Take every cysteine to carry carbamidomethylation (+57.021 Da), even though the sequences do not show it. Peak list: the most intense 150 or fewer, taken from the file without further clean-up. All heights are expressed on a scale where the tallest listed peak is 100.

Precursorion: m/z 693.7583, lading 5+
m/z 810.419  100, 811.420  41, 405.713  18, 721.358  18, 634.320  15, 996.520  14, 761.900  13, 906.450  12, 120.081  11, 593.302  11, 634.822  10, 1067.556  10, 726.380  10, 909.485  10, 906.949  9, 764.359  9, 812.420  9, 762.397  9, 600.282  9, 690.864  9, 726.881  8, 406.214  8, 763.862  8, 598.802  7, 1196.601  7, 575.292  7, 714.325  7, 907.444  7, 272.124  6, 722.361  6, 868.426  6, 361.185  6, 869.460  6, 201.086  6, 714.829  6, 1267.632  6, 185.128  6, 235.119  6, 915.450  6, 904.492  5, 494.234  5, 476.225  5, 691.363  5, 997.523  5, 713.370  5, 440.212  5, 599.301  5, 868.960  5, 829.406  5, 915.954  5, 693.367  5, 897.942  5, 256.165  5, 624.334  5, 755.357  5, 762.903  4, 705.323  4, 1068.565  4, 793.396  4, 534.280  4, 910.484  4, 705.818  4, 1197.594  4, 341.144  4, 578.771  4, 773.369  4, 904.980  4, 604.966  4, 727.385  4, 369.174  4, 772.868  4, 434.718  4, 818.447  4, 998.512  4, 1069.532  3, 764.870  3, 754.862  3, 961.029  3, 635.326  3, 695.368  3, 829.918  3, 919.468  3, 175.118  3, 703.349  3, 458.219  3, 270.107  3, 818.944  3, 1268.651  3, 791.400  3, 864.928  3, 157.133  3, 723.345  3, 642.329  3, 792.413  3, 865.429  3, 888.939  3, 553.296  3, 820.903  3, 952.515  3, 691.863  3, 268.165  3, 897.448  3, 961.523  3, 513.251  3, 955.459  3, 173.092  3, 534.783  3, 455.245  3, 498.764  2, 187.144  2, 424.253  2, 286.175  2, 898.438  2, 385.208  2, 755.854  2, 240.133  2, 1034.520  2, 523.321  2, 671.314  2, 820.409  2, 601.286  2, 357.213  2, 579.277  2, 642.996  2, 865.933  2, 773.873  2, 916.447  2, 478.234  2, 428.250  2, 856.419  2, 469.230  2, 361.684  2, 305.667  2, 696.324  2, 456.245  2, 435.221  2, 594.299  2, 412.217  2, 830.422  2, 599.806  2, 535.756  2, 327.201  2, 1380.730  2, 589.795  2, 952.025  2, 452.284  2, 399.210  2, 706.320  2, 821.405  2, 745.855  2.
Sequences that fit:
  PHASTVQFSNSTTSVLATLAALAEASVPLSNSHR	high, 99%
Modified residues: none; Calculated monoisotopic mass: 3463.7696 Da; Bond coverage: 25 of 33; Source protein: GA-binding protein subunit beta-2 (GABPB2, Q8TAK5); Position in protein: 210-243; Taxon: Homo sapiens; Precursor neutral mass: 3463.755 Da
Peak annotations: 175.118: y1; 399.210: y3; 513.251: y4; 600.282: y5; 713.370: y6; 810.419: y7; 405.713: y7 2+; 909.485: y8; 455.245: y8 2+; 996.520: y9; 498.764: y9 2+; 1067.556: y10; 534.280: y10 2+; 1196.601: y11; 598.802: y11 2+; 1267.632: y12; 634.320: y12 2+; 1380.730: y13; 690.864: y13 2+; 726.380: y14 2+; 761.900: y15 2+; 818.447: y16 2+; 868.960: y17 2+; 904.492: y18 2+; 961.029: y19 2+; 235.119: b2; 494.234: b5; 593.302: b6; 721.358: b7; 361.185: b7 2+; 868.426: b8; 434.718: b8 2+; 955.459: b9; 478.234: b9 2+; 578.771: b11 2+; 772.868: b15 2+; 829.406: b16 2+; 864.928: b17 2+; 915.450: b18 2+; 792.413: y7-H2O; 793.396: y7-NH3; 589.795: y11-H2O 2+; 952.025: y19-H2O 2+; 952.515: y19-NH3 2+; 476.225: b5-H2O; 575.292: b6-H2O; 703.349: b7-H2O; 469.230: b9-H2O 2+; 714.325: b14-H2O 2+; 763.862: b15-H2O 2+; 764.359: b15-NH3 2+; 820.409: b16-H2O 2+; 820.903: b16-NH3 2+; 856.419: b17-NH3 2+; 906.450: b18-H2O 2+; 998.512: b20-H2O 2+; 1034.520: b21-NH3 2+; 693.367: a7; 157.133: internal LA-CO; 173.092: internal AT; 185.128: internal LA; 201.086: internal AE; 256.165: internal LAA; 268.165: internal LAT-H2O; 272.124: internal AEA; 286.175: internal LAT; 327.201: internal AALA; 357.213: internal ATLA; 385.208: internal ALAE; 412.217: internal PLSN; 120.081: imm(F); 361.684: b7 2+ isotope; 406.214: y7 2+ isotope; 435.221: b8 2+ isotope; 534.783: y10 2+ isotope; 579.277: b11 2+ isotope; 599.301: y11 2+ isotope; 599.806: y11 2+ 2nd isotope; 601.286: y5 isotope; 634.822: y12 2+ isotope; 635.326: y12 2+ 2nd isotope; 691.363: y13 2+ isotope; 691.863: y13 2+ 2nd isotope; 714.829: b14-H2O 2+ isotope; 722.361: b7 isotope; 726.881: y14 2+ isotope; 727.385: y14 2+ 2nd isotope; 762.397: y15 2+ isotope; 762.903: y15 2+ 2nd isotope; 773.369: b15 2+ isotope; 773.873: b15 2+ 2nd isotope; 811.420: y7 isotope; 812.420: y7 2nd isotope; 818.944: y16 2+ isotope; 821.405: b16-NH3 2+ isotope; 865.429: b17 2+ isotope; 865.933: b17 2+ 2nd isotope; 869.460: y17 2+ isotope; 906.949: b18-H2O 2+ isotope; 907.444: b18-H2O 2+ 2nd isotope; 910.484: y8 isotope; 915.954: b18 2+ isotope; 961.523: y19 2+ isotope; 997.523: y9 isotope; 1068.565: y10 isotope; 1197.594: y11 isotope

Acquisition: The sample comes from Homo sapiens. Note that fragmentation was by HCD.